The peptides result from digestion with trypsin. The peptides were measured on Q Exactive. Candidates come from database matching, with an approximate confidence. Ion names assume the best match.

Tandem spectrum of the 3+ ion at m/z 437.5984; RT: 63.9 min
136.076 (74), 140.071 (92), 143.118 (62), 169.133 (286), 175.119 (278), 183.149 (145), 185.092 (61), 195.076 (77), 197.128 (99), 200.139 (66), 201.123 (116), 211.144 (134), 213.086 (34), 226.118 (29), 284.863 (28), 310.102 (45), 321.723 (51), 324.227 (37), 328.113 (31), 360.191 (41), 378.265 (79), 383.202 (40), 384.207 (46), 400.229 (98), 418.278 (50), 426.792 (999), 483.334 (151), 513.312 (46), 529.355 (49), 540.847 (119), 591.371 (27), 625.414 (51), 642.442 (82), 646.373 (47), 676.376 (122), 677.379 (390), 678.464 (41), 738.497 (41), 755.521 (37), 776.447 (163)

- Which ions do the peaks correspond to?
  175.119 is y1 +R | 529.355 is y4 +VVR | 642.442 is y5 +L | 321.723 is y5++ | 755.521 is y6 +L | 378.265 is y6++ | 426.792 is y7++ +P | 483.334 is y8++ +I | 540.847 is y9++ +D | 591.371 is y10++ +T | 625.414 is y5-NH3 | 738.497 is y6-NH3 | 418.278 is y7-NH3++ | 213.086 is b2-H2O | 328.113 is b3-H2O | 183.149 is internal IP-CO | 211.144 is internal IP | 324.227 is internal IPL | 678.464 is internal PLLVVR

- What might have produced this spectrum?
    ETDIPLLVVRR (99%)

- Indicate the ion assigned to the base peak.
  The ion y7++ accounts for m/z 426.792: the last 7 residues (PLLVVRR), charge 2+.